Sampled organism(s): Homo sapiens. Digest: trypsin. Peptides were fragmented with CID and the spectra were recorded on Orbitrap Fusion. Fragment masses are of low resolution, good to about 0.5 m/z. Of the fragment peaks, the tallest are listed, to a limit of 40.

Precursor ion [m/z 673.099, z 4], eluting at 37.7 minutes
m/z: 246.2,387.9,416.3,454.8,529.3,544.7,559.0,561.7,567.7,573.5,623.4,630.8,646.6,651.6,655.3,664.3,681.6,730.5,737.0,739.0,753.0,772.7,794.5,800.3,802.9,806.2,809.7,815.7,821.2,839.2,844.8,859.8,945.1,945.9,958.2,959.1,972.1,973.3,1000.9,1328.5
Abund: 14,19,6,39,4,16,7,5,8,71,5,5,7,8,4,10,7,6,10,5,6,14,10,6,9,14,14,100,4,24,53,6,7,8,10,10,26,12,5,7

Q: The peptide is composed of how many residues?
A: The peptide has 18 residues.

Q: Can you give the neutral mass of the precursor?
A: Computed: 2688.367 Da. Method: (m/z − 1.00728) × 4.

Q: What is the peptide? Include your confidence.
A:
  (tmt)-WQQQGDLQDTK(tmt)ENREEAR, 99%

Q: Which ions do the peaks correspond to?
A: 815.7 [b16+++]; 573.5 [y12+++]; 454.8 [y9+++]; 839.2 [b17+++]; 387.9 [y6++]; 246.2 [y2+]; 772.7 [b15+++]; 802.9 [y11++]; 567.7 [y12-H2O+++ or y12-NH3+++]; 945.9 [y14++]; 681.6 [y9++]; 416.3 [b1+]; 859.8 [y12++]; 800.3 [b4+]; 739.0 [y10++]; 655.3 [b3-NH3+]

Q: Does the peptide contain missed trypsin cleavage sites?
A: The number of missed sites is 2: after K11 and R14.

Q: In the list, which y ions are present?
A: y2, y6, y9, y10, y11, y12 and y14.

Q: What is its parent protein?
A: Secretogranin-1 (CHGB, P05060), residues 483 to 500.